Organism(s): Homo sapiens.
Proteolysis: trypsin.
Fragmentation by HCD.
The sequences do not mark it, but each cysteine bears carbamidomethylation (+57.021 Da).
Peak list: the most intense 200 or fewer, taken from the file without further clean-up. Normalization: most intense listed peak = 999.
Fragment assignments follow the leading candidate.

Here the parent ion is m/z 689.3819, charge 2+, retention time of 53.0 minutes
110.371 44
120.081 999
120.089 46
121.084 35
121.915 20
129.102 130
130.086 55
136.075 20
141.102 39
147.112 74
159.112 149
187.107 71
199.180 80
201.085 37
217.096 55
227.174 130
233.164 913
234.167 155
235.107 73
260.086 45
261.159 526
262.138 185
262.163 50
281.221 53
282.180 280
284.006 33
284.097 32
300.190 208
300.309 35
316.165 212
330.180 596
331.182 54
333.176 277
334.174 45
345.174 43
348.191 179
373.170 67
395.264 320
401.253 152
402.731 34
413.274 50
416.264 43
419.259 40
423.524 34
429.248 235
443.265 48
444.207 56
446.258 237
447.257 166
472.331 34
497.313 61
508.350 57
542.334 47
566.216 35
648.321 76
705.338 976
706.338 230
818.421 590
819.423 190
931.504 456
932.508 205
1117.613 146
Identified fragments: F immonium 120.08; y7 705.34; a2 233.16; b3-H2O 330.18; y8 818.42; b2 261.16; y9 931.50; int(SVL-H2O) 282.18; y3 333.18; y4 446.26; b4-H2O 429.25; y7+i 706.34; int(FSV-H2O) 316.17; int(SVL) 300.19; y9+i 932.51; y8+i 819.42; y2 262.14; b3 348.19; int(FSVL) 447.26; a2+i 234.17; int(SV-CO) 159.11; y11 1117.61; int(LI) 227.17; y1-H2O 129.10; int(LI-CO) 199.18; y6 648.32; y1 147.11; int(FS) 235.11; int(SV) 187.11; int(IGSD) 373.17; int(FS-H2O) 217.10; y1-NH3 130.09; b3-H2O+i 331.18; b2+i 262.16; int(SVLI) 413.27; b5-H2O 542.33; int(GSD) 260.09; int(FSV) 334.17; F immonium+i 121.08
Top hit: LFSVLIGSDIADK
P(correct): 99%
Chemical formula: C63H104N14O20; Bond coverage: 10 of 12; Order not shown by the fragments: L1-F2, S8-D9